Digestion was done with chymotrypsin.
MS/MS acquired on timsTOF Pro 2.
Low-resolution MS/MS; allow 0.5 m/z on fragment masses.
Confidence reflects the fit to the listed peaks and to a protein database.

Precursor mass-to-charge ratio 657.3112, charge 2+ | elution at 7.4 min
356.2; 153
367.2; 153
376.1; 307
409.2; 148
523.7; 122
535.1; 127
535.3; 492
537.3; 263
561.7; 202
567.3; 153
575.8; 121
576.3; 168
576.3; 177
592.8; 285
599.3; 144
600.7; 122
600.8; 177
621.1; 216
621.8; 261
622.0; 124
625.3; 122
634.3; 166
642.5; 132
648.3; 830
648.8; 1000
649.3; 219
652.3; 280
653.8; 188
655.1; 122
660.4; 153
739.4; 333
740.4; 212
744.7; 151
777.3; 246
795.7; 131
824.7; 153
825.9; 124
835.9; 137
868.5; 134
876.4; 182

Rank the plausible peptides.
1. EDMAKSDKARY (99%)

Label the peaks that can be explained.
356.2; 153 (n/a)
367.2; 153 (n/a)
376.1; 307 (b3)
409.2; 148 (y3)
523.7; 122 (n/a)
535.1; 127 (n/a)
535.3; 492 (y9²⁺)
537.3; 263 (y4)
561.7; 202 (n/a)
567.3; 153 (n/a)
575.8; 121 (n/a)
576.3; 168 (n/a)
576.3; 177 (n/a)
592.8; 285 (y10²⁺)
599.3; 144 (n/a)
600.7; 122 (n/a)
600.8; 177 (n/a)
621.1; 216 (n/a)
621.8; 261 (n/a)
622.0; 124 (n/a)
625.3; 122 (n/a)
634.3; 166 (n/a)
642.5; 132 (n/a)
648.3; 830 (precursor-H2O²⁺)
648.8; 1000 (n/a)
649.3; 219 (n/a)
652.3; 280 (y5)
653.8; 188 (n/a)
655.1; 122 (n/a)
660.4; 153 (n/a)
739.4; 333 (y6)
740.4; 212 (n/a)
744.7; 151 (n/a)
777.3; 246 (b7)
795.7; 131 (n/a)
824.7; 153 (n/a)
825.9; 124 (n/a)
835.9; 137 (n/a)
868.5; 134 (n/a)
876.4; 182 (n/a)

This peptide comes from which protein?
High mobility group protein B2 (HMGB2, P26583), residues 61 to 71.

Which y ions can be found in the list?
y3, y4, y5, y6, y9 and y10.